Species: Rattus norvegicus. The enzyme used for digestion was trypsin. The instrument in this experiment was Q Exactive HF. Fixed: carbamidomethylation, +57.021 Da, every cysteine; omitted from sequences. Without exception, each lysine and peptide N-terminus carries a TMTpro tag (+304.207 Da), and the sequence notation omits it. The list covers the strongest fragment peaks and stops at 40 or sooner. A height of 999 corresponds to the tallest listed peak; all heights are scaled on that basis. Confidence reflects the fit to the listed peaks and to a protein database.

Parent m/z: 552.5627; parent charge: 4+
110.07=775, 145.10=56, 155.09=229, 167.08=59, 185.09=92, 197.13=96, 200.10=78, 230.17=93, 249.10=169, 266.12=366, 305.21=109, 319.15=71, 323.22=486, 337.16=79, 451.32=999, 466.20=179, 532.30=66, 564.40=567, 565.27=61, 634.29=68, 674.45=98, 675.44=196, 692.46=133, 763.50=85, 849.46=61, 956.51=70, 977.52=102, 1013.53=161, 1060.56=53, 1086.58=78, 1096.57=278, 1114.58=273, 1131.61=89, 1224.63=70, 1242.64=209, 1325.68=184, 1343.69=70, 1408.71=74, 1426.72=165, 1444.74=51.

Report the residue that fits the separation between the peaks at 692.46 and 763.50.
The gap amounts to 71.04; the matching residue is alanine (A) at residue mass 71.04.

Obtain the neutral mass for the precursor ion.
Neutral mass = 4 × (m/z − 1.00728) = 2206.222 Da.

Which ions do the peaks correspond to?
y1 +K = 451.32, y2 +L = 564.40, y3 +Q = 692.46, y4 +A = 763.50, b6 = 956.51, b7 +G = 1013.53, b8 +T = 1114.58, b9 +Q = 1242.64, b10 +T = 1343.69, b11 +T = 1444.74, y3-H2O = 674.45, y3-NH3 = 675.44, b8-H2O = 1096.57, b9-H2O = 1224.63, b10-H2O = 1325.68, b11-H2O = 1426.72, a8 = 1086.58, internal QA = 200.10, H immonium = 110.07, tag ion = 305.21

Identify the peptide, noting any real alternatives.
1. HQAEVSGTQTTAQLK: 99%

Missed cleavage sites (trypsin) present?
No missed sites.

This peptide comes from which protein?
Neuronal cell adhesion molecule (Nrcam, P97686), residues 696 to 710 (shared; other genes: 4).

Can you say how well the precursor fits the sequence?
+0.6 ppm, based on a calculated m/z of 552.5623.

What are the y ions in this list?
y1, y2, y3 and y4.